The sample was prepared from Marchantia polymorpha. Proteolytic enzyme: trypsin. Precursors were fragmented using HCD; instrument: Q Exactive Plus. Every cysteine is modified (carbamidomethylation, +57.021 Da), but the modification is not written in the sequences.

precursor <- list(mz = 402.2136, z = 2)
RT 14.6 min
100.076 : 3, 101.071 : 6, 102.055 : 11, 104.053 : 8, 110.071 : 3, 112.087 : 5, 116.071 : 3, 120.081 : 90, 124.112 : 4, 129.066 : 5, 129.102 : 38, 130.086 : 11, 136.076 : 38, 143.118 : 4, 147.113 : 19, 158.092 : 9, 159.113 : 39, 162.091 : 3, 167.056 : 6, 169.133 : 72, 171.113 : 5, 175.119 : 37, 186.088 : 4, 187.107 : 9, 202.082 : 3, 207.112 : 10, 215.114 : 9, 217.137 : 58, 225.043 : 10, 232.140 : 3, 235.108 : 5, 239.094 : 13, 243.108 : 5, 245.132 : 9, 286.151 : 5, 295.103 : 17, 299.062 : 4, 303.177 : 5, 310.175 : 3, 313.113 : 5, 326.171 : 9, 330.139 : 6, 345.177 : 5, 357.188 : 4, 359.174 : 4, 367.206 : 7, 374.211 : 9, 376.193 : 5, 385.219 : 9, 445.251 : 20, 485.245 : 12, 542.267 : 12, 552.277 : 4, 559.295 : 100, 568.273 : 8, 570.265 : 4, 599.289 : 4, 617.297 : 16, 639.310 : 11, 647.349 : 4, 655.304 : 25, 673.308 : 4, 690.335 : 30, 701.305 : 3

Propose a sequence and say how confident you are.
LMNAAQR
Estimated probability: 99%
Close rivals: none in contention

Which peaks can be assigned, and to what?
y5: 559.295
a2: 217.137
y1: 175.119
y6: 690.335
y4: 445.251
y5-NH3: 542.267
y3: 374.211
y1-NH3: 158.092
b2: 245.132
M immonium: 104.053
Q immonium: 101.071
y2-NH3: 286.151
R-NH3 immonium: 112.087
y2: 303.177
y3-NH3: 357.188
y6-NH3: 673.308
b3: 359.174

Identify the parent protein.
N-acetyltransferase domain-containing protein (AXG93_1040s1200, A0A176VI34), residues 165 to 171 (shared; other genes: 1).

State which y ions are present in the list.
y1, y2, y3, y4, y5 and y6.